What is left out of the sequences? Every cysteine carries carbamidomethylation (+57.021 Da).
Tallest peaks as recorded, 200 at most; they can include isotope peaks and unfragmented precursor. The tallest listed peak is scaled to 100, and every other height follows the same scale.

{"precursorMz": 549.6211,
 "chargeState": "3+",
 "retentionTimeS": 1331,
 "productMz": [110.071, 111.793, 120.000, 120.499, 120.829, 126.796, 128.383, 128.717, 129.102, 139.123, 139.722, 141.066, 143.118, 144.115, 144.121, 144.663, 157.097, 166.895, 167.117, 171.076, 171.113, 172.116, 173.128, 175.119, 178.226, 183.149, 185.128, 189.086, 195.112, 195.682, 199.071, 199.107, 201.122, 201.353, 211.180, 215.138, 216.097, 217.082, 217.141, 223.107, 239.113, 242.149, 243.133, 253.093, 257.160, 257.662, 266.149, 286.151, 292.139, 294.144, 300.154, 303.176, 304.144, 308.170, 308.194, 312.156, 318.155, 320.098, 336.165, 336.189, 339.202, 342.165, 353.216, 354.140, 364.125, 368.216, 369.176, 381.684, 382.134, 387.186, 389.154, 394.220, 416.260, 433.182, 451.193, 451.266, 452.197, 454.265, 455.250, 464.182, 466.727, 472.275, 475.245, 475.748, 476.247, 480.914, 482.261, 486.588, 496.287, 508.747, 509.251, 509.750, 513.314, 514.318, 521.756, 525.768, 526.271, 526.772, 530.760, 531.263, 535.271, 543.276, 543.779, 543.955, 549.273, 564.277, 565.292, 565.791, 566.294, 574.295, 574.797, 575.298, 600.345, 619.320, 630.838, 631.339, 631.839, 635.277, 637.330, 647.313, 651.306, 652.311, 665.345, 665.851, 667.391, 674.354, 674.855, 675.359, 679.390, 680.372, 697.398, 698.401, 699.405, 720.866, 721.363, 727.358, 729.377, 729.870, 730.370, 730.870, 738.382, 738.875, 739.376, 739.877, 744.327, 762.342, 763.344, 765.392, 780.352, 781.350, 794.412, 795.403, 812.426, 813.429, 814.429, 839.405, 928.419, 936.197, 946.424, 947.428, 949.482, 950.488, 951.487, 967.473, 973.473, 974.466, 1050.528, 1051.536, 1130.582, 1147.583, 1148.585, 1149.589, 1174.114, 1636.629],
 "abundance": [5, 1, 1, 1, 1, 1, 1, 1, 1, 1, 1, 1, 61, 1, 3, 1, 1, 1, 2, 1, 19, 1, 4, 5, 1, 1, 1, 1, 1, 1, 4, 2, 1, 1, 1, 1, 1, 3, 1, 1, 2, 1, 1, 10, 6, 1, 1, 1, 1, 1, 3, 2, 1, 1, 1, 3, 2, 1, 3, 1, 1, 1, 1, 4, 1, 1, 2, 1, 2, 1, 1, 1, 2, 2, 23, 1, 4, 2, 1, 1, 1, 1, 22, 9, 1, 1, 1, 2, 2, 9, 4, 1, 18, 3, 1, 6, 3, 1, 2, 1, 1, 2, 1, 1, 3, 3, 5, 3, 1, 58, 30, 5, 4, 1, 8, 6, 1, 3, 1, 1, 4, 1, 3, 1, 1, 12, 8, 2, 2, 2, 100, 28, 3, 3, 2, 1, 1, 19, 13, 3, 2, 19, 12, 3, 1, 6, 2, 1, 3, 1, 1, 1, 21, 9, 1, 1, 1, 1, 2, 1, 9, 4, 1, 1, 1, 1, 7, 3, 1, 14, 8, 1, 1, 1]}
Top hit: GLQ(deam)SLPTHDPSPLQR 99%
Modifications: deamidation on Q3 | Formula: C71H115N21O24 | Calculated monoisotopic mass: 1645.8424 Da | Precursor mass error: -0.6 ppm | Intensity explained: 86% | Backbone bonds with an ion: 13 of 14 | Order not shown by the fragments: G1-L2
Matched peaks:
697.398	y6+
143.118	a2+
574.295	y10++
574.797	y10++ isotope
698.401	y6+ isotope
451.193	internal PTHD
475.245	y8++
812.426	y7+
171.113	b2+
738.875	y13++
729.870	y13-H2O++
513.314	y4+
1147.583	y10+
730.370	y13-H2O++ isotope
739.376	y13++ isotope
674.354	y12++
253.093	internal HD
949.482	y8+
813.429	y7+ isotope
475.748	y8++ isotope
1148.585	y10+ isotope
630.838	y11++
674.855	y12++ isotope
1050.528	y9+
525.768	y9++
257.160	y4++
631.339	y11++ isotope
565.292	y10-H2O++
575.298	y10++ 2nd isotope
110.071	immonium H
175.119	y1+
199.071	internal Q(deam)S-H2O
173.128	internal SL-CO
950.488	y8+ isotope
452.197	internal PTHD isotope
600.345	y5+
354.140	internal THD
699.405	y6+ 2nd isotope
144.121	a2+ isotope
1051.536	y9+ isotope
730.870	y13-H2O++ 2nd isotope
526.271	y9++ isotope
514.318	y4+ isotope
217.082	internal Q(deam)S
739.877	y13++ 2nd isotope
565.791	y10-H2O++ isotope
300.154	b3+
635.277	internal PTHDPS
665.345	y12-H2O++
336.165	internal PTH
369.176	b4-H2O+
239.113	internal TH
416.260	y3+
318.155	internal PTH-H2O
199.107	internal PT
303.176	y2+
679.390	y6-H2O+
675.359	y12++ 2nd isotope
496.287	y4-NH3+
387.186	b4+
257.662	y4++ isotope
243.133	internal LQ(deam)
1149.589	y10+ 2nd isotope
814.429	y7+ 2nd isotope
172.116	b2+ isotope
566.294	y10-H2O++ 2nd isotope
189.086	internal Q(deam)S-CO
794.412	y7-H2O+
466.727	b9-H2O++
339.202	internal PLQ
951.487	y8+ 2nd isotope
665.851	y12-H2O++ isotope
482.261	b5-H2O+
286.151	y2-NH3+
476.247	y8++ 2nd isotope
631.839	y11++ 2nd isotope
526.772	y9++ 2nd isotope
201.122	internal SL
215.138	internal LQ(deam)-CO
242.149	internal LQ

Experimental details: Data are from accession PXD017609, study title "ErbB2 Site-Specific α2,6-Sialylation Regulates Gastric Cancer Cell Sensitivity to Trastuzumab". The material is from Homo sapiens. Sample conditions: material: ErbB2 immunoprecipitate, gel band. Proteins were digested with trypsin. Instrument used: Orbitrap Fusion. Fragmentation used: HCD.